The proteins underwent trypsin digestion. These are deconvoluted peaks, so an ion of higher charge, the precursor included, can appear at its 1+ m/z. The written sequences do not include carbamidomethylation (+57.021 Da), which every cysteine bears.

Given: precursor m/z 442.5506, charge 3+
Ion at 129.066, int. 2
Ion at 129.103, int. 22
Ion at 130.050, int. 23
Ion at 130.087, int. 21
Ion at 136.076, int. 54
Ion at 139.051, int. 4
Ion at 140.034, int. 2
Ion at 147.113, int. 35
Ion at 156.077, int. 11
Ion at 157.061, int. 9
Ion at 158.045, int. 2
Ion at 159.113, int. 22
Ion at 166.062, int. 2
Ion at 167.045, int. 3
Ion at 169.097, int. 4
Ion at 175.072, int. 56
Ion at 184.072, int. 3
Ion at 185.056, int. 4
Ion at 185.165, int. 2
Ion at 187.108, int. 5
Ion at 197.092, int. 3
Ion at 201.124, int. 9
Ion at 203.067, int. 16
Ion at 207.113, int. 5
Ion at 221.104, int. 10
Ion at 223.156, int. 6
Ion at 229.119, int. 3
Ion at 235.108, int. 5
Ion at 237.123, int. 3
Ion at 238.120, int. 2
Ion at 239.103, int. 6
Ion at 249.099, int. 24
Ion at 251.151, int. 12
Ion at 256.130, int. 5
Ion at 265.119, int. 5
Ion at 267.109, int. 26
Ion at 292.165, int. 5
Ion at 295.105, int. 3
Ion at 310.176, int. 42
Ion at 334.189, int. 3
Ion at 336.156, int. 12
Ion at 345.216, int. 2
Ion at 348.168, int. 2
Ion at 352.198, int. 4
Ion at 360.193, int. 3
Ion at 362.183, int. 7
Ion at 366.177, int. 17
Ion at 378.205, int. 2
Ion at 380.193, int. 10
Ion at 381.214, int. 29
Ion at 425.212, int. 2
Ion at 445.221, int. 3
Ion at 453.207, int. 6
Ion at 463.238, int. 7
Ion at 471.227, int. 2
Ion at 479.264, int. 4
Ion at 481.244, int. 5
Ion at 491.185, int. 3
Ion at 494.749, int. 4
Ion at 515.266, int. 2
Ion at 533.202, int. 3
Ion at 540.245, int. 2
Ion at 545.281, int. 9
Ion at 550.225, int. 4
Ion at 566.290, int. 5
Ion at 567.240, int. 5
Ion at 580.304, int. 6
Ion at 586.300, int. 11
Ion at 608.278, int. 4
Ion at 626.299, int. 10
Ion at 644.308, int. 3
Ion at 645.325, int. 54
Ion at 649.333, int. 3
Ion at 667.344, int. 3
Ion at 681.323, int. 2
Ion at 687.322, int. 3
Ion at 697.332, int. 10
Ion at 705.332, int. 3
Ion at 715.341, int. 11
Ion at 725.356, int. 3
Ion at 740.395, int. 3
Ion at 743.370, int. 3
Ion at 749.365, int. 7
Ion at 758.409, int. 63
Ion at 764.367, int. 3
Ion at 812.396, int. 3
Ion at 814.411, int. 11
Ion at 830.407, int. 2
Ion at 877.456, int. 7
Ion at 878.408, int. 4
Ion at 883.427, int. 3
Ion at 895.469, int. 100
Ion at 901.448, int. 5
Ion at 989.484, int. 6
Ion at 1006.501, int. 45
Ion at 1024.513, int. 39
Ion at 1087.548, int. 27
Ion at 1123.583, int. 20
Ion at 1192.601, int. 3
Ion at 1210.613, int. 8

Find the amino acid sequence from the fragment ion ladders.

The precursor is at m/z 442.5506, its charge is 3+, and its neutral mass is 1324.630 Da.

The y series goes from the C-terminus, and its starting value is water plus a proton (19.018):
y1 147.113: +128.095 = K
y2 310.176: +163.063 = Y
y3 381.214: +71.038 = A
y5 645.325: +264.111 = tentatively T + Y, order unknown
y6 758.409: +113.084 = L/I
y7 895.469: +137.060 = H
y8 1024.513: +129.044 = E
y9 1123.583: +99.070 = V
y10 1210.613: +87.030 = S
From the last y ion to the intact peptide (MH+): 115.02 = D

b series, N-terminal residue first, counted from a proton (1.007):
b2 203.067: +202.060 = tentatively A + M, or D + S, order unknown
b? 681.323: +478.256 = an unread stretch

Combined: DSVEHL[264.111]AYK. These steps give only the mass of each gap. L stands for leucine or isoleucine, which have the same mass.

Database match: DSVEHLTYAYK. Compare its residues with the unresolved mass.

264.111: TY, 264.111 by calculation
Whole peptide: calculated 1324.630 Da, measured 1324.630.

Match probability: 0.99
Fragment annotation:
147.113: y1 +K
310.176: y2 +Y
381.214: y3 +A
645.325: y5 +TY
758.409: y6 +L
895.469: y7 +H
1024.513: y8 +E
1123.583: y9 +V
1210.613: y10 +S
203.067: b2 +DS
681.323: b6
129.103: y1-H2O
130.087: y1-NH3
292.165: y2-H2O
740.395: y6-H2O
877.456: y7-H2O
1006.501: y8-H2O
1192.601: y10-H2O
185.056: b2-H2O
550.225: b5-H2O
175.072: a2
159.113: internal SV-CO
169.097: internal SV-H2O
187.108: internal SV
201.124: internal VE-CO
207.113: internal YA-CO
223.156: internal HL-CO
229.119: internal VE
235.108: internal YA
237.123: internal TY-CO
249.099: internal EH-H2O
251.151: internal HL
265.119: internal TY
267.109: internal EH
334.189: internal HLT-H2O
336.156: internal TYA
348.168: internal VEH-H2O
352.198: internal HLT
360.193: internal LTY-H2O
362.183: internal EHL-H2O
366.177: internal VEH
378.205: internal LTY
380.193: internal EHL
453.207: internal SVEH
479.264: internal VEHL
481.244: internal EHLT
515.266: internal HLTY
136.076: Imm-Y